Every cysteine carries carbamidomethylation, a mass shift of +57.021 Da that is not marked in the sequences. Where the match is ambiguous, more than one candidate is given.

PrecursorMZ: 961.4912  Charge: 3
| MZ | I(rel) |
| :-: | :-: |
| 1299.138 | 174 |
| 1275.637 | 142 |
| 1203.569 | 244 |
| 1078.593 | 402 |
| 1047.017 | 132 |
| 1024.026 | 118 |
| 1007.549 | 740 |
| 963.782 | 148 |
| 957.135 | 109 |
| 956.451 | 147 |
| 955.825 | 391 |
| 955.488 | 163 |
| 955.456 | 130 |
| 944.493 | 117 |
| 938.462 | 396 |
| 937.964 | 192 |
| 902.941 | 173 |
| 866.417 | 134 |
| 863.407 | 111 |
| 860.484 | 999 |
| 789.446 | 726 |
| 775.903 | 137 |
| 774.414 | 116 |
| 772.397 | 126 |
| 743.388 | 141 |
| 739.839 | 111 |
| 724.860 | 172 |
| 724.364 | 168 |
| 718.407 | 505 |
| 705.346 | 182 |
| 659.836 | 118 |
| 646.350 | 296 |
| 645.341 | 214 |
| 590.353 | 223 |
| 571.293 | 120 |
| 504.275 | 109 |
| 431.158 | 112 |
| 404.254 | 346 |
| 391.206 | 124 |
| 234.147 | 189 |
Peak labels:
m/z 860.48: y9+
m/z 1007.55: y10+
m/z 789.45: y8+
m/z 718.41: y7+
m/z 1078.59: y11+
m/z 938.46: b16++ 13C
m/z 955.83: precursor-NH3+++ 13C
m/z 404.25: y4+
m/z 590.35: y6+
m/z 937.96: b16++
m/z 234.15: y2+
m/z 724.86: b12++ 13C
m/z 724.36: b12++
m/z 955.49: precursor-NH3+++
m/z 1047.02: b18++
m/z 772.40: b13-NH3++
m/z 659.84: b11++
m/z 504.28: y10++
Call: AKWDIETVDLFELNEAFAAQSVAVSK at M+1
Estimated probability: 70%
Competing matches: AKWDIETVDLFELN[Deamidated]EAFAAQSVAVSK [15%]; anything else [15%]
The 1 Da shift has two readings: isotope or deamidation.

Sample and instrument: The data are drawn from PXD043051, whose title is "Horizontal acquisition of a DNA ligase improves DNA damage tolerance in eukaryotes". Sample species: Adineta vaga. Sample conditions: material: whole animal soluble protein extract. Proteolysis was carried out with trypsin. For these measurements the instrument was timsTOF Pro.